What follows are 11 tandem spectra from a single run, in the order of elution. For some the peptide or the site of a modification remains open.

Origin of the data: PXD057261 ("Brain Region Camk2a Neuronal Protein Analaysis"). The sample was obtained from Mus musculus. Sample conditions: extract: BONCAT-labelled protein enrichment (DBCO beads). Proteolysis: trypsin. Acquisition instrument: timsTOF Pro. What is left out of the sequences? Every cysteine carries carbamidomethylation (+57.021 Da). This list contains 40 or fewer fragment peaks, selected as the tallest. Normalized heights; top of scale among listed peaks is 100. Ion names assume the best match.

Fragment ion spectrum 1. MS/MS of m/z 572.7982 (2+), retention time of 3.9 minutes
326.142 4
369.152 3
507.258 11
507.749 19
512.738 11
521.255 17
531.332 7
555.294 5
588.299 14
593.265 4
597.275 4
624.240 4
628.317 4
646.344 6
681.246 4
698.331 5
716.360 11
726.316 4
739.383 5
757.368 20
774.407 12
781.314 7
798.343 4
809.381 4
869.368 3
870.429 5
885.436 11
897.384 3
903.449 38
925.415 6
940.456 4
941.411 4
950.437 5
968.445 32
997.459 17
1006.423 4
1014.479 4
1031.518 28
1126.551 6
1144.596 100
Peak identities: y4 531.332, y5 646.344, y6 774.407, y7 903.449, y8 1031.518, b7 870.429, y7-H2O 885.436, y8-NH3 1014.479, y8-H2O++ 507.258, y8-NH3++ 507.749, parent 1144.596
Assignment: LQEQDKQQK [confident, 99%]
Calculated mass: 1143.5884 Da

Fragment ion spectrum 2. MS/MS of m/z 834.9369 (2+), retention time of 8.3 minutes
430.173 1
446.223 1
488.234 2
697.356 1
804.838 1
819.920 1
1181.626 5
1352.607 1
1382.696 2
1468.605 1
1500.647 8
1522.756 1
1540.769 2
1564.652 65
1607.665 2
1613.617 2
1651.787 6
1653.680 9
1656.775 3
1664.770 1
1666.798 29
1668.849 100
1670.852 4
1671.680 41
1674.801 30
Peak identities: y4 488.234, b10 1181.626, b12++ 697.356, b13 1522.756
Assignment: SRRPQVTLQDPDEK [tentative, 60%]

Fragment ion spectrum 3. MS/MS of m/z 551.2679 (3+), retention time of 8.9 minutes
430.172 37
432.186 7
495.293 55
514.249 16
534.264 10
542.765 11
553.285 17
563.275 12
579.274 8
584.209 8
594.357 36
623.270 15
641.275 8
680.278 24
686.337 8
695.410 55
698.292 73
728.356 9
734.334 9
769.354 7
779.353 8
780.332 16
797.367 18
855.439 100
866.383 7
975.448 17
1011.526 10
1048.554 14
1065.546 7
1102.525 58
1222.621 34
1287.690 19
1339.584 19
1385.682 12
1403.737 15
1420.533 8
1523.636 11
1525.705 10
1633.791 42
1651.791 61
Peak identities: y4 495.293, y5 594.357, y6 695.410, y7 855.439, y9 1011.526, y11 1222.621, y12 1385.682, b3 430.172, b5 641.275, b6 698.292, b7 797.367, b6-H2O 680.278, b7-H2O 779.353, b7-NH3 780.332, parent 1651.791, internal YPNG 432.186
Assignment: EHYPNGVCTVYGKK [confident, 99%]
Calculated mass: 1650.7824 Da

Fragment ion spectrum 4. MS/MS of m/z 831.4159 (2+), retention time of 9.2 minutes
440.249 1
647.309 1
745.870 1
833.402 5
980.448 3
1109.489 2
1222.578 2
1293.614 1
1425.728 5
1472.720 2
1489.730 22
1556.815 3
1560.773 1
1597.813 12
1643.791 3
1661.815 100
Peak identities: y8 980.448, y9 1109.489, y10 1222.578, y11 1293.614, y11++ 647.309, y13 1489.730, y14 1560.773, b5 440.249, y13-CH4SO 1425.728, y13-NH3 1472.720, parent 1661.815
Assignment: TAPVALETENRGEM[Oxidation]K [fairly confident, 90%]
Calculated mass: 1660.8090 Da

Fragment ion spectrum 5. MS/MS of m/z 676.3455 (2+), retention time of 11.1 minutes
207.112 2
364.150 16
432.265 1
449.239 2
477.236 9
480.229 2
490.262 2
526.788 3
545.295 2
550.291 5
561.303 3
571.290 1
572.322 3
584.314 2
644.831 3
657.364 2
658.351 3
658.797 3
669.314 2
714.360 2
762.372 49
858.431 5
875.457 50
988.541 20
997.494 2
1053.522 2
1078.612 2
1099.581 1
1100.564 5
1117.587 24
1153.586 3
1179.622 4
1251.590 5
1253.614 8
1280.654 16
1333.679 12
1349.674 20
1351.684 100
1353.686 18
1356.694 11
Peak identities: y3 432.265, y4 561.303, y6 762.372, y7 875.457, y8 988.541, y9 1117.587, y10 1280.654, b3 364.150, b4 477.236, y7-NH3 858.431, y9-H2O 1099.581, y9-NH3 1100.564, y9-H2O++ 550.291, a2 207.112, a4 449.239, parent 1351.684
Assignment: AYEILSNEEKR [confident, 99%]
Calculated mass: 1350.6779 Da

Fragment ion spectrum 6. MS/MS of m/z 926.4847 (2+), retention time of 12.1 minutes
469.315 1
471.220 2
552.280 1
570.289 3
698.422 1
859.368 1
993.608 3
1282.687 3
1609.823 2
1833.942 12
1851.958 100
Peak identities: y4 469.315, y6 698.422, y9 993.608, y11 1282.687, b4 471.220, b5 570.289, b7 859.368, b5-H2O 552.280, parent 1851.958
Assignment: ELNNVCEPVVTQPKPK [fairly confident, 90%]
Calculated mass: 1850.9560 Da

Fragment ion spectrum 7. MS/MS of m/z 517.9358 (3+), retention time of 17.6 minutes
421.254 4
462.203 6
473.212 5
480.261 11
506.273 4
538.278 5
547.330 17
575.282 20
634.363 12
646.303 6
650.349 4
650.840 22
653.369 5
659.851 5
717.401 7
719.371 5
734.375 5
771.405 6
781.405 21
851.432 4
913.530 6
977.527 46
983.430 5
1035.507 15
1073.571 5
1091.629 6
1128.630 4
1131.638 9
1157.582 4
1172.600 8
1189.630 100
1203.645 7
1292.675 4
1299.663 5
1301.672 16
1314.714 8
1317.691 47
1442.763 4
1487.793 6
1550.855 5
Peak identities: y4 547.330, y5 634.363, y6 781.405, y8 977.527, b4 462.203, b5 575.282, b7 771.405, y6-CH4SO 717.401, y8-H2O++ 480.261, y9-NH3 1073.571
Assignment: TM[Oxidation]VNLPVM[Oxidation]SPFRK [fairly confident, 90%]
Calculated mass: 1550.7949 Da

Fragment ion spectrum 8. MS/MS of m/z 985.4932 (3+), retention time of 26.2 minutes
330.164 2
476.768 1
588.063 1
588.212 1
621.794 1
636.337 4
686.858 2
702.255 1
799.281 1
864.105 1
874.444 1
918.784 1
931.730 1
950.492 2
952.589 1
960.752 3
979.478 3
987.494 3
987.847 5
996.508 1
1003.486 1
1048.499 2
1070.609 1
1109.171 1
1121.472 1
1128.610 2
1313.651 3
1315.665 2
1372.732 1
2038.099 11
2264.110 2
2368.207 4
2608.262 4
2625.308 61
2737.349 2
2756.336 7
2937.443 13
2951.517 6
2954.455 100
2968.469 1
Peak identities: y12++ 636.337, y13 1372.732, y13++ 686.858, y19 2038.099, y22 2368.207, y24 2625.308, y25+++ 918.784, b3 330.164, b21 2264.110, y24-NH3 2608.262, y25-NH3 2737.349, b7-NH3 799.281, parent-H2O+++ 979.478, parent 2954.455
Assignment: SLEPCDNTPIIDNITPVVDGISAEKEK [tentative, 60%]

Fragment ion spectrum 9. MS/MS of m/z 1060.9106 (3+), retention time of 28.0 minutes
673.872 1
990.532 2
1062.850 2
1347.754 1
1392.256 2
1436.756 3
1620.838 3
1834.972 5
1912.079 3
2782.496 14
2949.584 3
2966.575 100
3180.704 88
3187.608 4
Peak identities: y12++ 673.872, y18 1912.079, y26 2782.496, y28 2966.575, b18 1834.972, parent 3180.704
Assignment: TLPSPPPEEAHLPLAGQVPSQLYAASLLQR [tentative, 60%]

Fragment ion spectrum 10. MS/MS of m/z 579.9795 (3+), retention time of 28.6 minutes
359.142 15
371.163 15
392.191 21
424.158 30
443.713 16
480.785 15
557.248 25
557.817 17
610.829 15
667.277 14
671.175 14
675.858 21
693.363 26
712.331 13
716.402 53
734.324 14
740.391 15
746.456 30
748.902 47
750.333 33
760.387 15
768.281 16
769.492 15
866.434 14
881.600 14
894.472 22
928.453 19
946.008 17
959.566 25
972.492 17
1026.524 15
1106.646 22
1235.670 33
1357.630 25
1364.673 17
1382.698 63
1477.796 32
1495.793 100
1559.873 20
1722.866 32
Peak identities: y6 746.456, y8 959.566, y9 1106.646, y10 1235.670, y11 1382.698, y12 1495.793, y12-H2O 1477.796
Assignment: LEIM[Oxidation]EFVNFLKNPK [fairly confident, 90%]
Calculated mass: 1736.9171 Da

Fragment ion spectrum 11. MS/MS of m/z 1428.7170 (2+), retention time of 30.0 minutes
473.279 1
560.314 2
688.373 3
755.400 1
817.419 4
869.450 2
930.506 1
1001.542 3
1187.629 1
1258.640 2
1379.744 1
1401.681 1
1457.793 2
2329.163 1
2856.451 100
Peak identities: y4 473.279, y5 560.314, y7 688.373, y8 817.419, y9 930.506, y10 1001.542, y12 1187.629, y23 2329.163, b6 755.400, b7 869.450, parent 2856.451
Assignment: LDLWNLNSDTEVPTASVAIEGASALNR [fairly confident, 90%]
Calculated mass: 2855.4301 Da